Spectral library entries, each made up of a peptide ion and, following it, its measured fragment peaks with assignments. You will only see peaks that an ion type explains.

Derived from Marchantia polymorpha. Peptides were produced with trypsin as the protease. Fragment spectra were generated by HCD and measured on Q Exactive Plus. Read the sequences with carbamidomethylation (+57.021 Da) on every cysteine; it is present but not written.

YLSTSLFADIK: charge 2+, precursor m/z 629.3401
120.081; I=35 imm. F
129.102; I=20 y1-H2O
130.086; I=7 y1-NH3
136.075; I=100 imm. Y
147.112; I=14 y1
173.128; I=6 internal LS-CO
183.112; I=4 internal LS-H2O
201.122; I=10 internal LS
249.159; I=79 a2
260.196; I=12 y2
277.154; I=18 b2
334.138; I=5 internal FAD
346.176; I=4 b3-H2O
375.221; I=7 y3
446.258; I=7 y4
593.326; I=9 y5
706.409; I=5 y6
793.438; I=12 y7
894.498; I=12 y8
963.512; I=4 y9-H2O
981.521; I=54 y9
1094.600; I=6 y10
Posterior probability: 0.99

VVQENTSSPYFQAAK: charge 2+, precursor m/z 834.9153
101.071; I=54 imm. Q
120.080; I=7 imm. F
129.102; I=10 y1-H2O
130.085; I=6 y1-NH3
136.075; I=6 imm. Y
147.112; I=18 y1
171.149; I=68 a2
199.144; I=40 b2
216.096; I=8 internal NT
218.149; I=14 y2
228.133; I=20 internal VQ
230.112; I=10 internal QE-CO
240.096; I=10 internal QE-H2O
258.108; I=44 internal QE
289.186; I=23 y3
327.201; I=44 b3
354.139; I=6 internal QEN-H2O
357.175; I=8 internal VQE
372.152; I=11 internal QEN
399.233; I=5 y4-H2O
400.217; I=6 y4-NH3
417.245; I=21 y4
456.235; I=15 y8^2
536.247; I=11 internal PYFQ
564.312; I=24 y5
570.281; I=7 b5
607.284; I=5 internal PYFQA
678.321; I=7 internal PYFQAA
726.839; I=55 y13-H2O^2
735.835; I=8 y13^2
740.348; I=6 b7-H2O
824.427; I=100 y7
911.460; I=56 y8
998.488; I=60 y9
1081.526; I=5 y10-H2O
1099.539; I=35 y10
1196.558; I=12 y11-NH3
1213.583; I=50 y11
1325.594; I=12 y12-NH3
1342.620; I=47 y12
1453.652; I=17 y13-NH3
1470.678; I=11 y13
Posterior probability: 0.99